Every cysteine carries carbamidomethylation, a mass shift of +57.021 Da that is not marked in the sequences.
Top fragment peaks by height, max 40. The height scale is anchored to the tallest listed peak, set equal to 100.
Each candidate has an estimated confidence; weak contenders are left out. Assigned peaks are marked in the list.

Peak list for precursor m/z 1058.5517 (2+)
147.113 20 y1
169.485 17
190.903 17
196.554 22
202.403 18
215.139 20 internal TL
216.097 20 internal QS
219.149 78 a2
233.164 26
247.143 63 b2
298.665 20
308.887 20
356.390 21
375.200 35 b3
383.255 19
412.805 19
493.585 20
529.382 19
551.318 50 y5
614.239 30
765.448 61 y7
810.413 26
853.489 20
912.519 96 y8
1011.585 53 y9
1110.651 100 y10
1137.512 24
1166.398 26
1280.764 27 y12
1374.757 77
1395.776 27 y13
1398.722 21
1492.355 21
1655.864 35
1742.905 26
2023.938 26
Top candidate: FVQSSGDDGIVVFTLGSFIK
Certainty: very high, 99%
PTMs: none
Elemental formula: C98H150N22O30
Calculated monoisotopic mass: 2115.0888 Da
Protein: UDP-glucuronosyltransferase (LOC115582280, A0A671U3P6)
Protein positions: 296-315
Species: Sparus aurata
Observed mass: 2115.089 Da
Stretches of unproven order: F1-V2, S4-D7, G9-I10, T14-L15, G16-I19

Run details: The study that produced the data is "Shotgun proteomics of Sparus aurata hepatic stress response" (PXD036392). Source organism: Sparus aurata. Liver proteins extracted in urea/thiourea/CHAPS, cleaned up, SP3 digestion with Trypsin/LysC; 500 ng peptides on nanoLC (50 cm C18 EASY-Spray) coupled to Q Exactive, positive-mode DDA top-10 HCD, label-free. The proteins had been digested by trypsin. MS used: Q Exactive.